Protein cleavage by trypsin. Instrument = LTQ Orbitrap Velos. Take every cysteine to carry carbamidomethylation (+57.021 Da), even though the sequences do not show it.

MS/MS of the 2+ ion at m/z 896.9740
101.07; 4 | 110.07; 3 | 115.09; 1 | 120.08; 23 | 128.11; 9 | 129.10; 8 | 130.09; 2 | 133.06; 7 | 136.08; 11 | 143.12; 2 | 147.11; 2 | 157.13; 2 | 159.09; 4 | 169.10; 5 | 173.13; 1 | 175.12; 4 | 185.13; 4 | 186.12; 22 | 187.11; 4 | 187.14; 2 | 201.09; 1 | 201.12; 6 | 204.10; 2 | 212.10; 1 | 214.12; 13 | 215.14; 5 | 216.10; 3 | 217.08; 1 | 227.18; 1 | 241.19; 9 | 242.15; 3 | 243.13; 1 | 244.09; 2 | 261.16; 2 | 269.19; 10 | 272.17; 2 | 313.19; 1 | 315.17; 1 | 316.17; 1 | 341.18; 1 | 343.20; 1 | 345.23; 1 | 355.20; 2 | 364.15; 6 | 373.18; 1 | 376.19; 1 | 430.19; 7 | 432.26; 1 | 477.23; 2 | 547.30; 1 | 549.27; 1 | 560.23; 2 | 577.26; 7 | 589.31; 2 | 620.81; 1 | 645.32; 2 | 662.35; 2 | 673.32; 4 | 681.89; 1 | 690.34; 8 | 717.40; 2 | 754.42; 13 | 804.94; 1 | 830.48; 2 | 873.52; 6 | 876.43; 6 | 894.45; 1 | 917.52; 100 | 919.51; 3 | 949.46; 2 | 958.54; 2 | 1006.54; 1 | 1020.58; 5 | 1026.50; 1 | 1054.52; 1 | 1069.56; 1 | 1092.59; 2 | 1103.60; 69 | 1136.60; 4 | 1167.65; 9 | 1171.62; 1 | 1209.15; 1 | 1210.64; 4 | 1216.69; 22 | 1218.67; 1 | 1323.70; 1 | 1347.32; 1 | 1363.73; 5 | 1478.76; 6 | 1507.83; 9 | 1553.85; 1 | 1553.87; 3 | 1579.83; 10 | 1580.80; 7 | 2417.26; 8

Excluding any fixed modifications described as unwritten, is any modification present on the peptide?
Modifications to report: none.

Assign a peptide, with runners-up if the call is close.
1) NVTDFLWPFQLSVAR: very strong, 99%

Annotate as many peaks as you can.
175.12	y1
345.23	y3
432.26	y4
917.52	y8
1103.60	y9
1216.69	y10
1478.76	y12
1579.83	y13
214.12	b2
315.17	b3
430.19	b4
577.26	b5
690.34	b6
876.43	b7
560.23	b5-NH3
673.32	b6-NH3
186.12	a2
549.27	a5
662.35	a6
169.10	int(SV-H2O)
173.13	int(VT-CO)
187.11	int(SV)
201.12	int(VT)
217.08	int(TD)
242.15	int(QL)
261.16	int(FL)
364.15	int(TDF)
376.19	int(DFL)
101.07	imm(Q)
120.08	imm(F)
159.09	imm(W)

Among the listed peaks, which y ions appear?
y1, y3, y4, y8, y9, y10, y12 and y13.

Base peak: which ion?
The ion at m/z 917.52 is y8, corresponding to the last 8 residues (PFQLSVAR), charge 1+.

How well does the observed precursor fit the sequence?
By calculation the m/z is 896.9727, which means an error of +1.5 ppm.

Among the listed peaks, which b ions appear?
b2, b3, b4, b5, b6 and b7.